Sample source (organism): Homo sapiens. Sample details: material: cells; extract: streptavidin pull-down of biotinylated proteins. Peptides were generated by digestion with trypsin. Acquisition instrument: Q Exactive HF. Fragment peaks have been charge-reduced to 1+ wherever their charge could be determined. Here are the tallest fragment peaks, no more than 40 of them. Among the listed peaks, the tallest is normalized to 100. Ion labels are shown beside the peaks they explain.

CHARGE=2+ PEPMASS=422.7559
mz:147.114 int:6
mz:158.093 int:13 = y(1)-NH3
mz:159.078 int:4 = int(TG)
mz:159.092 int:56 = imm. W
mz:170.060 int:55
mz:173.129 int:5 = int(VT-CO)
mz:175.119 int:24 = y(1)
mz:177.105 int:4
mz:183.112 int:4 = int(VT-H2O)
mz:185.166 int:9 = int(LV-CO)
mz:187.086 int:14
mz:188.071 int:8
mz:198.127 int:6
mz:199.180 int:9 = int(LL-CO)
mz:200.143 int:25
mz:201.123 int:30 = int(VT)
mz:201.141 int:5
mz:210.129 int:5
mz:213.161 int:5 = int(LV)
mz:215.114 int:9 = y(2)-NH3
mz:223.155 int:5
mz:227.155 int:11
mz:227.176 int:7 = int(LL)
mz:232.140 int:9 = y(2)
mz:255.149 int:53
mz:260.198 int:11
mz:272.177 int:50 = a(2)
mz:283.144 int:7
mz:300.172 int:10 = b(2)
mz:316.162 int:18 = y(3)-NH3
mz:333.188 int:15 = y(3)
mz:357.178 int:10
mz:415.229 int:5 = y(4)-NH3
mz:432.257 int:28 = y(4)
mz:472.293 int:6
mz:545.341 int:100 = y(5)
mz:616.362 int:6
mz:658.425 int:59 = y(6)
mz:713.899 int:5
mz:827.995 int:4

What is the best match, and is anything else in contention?
WLLVTGR (near certain, 99%)

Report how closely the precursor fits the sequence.
m/z calculated: 422.7556. Resulting error: +0.7 ppm.

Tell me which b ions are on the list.
b2.

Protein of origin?
Cleavage and polyadenylation specificity factor subunit 1 (CPSF1, Q10570), residues 952 to 958.